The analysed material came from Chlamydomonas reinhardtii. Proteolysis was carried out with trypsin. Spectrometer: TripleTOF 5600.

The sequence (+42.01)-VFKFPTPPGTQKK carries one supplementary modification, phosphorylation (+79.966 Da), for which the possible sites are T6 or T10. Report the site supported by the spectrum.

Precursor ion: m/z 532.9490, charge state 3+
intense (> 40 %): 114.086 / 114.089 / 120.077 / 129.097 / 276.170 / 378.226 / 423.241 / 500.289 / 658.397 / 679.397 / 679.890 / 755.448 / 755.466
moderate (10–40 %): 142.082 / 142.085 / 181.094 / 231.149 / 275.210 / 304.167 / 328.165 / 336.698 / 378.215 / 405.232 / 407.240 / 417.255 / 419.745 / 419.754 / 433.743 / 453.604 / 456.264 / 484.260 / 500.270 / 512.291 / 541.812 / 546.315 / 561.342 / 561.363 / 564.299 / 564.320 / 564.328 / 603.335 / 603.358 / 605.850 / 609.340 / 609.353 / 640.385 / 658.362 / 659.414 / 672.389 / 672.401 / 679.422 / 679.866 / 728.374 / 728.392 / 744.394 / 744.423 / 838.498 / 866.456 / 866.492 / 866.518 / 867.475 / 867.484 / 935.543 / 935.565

T6 accounts for y7 2+ at 378.226, y6 at 658.397 and y7 at 755.448, which T10 cannot do. T6 carries the modification: (+42.01)-VFKFPT(+79.97)PPGTQKK.

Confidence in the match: 99%
Fragment matches: 142.085 [b1]; 275.210 [y2]; 378.226 [y7 2+]; 417.255 [b3]; 419.745 [y8-H3PO4 2+]; 423.241 [int(FKF)]; 500.289 [p-H3PO4 3+]; 512.291 [int(PGTQK)]; 541.812 [y10-H3PO4 2+]; 546.315 [b4-H2O]; 561.342 [y5]; 564.320 [b4]; 605.850 [y11-H3PO4 2+]; 609.340 [int(PPGTQK)]; 640.385 [y6-H2O]; 658.397 [y6]; 679.397 [y12-H3PO4 2+]; 728.374 [y12 2+]; 744.423 [b6-H3PO4]; 755.448 [y7]; 838.498 [y8-H3PO4]; 935.543 [y9-H3PO4]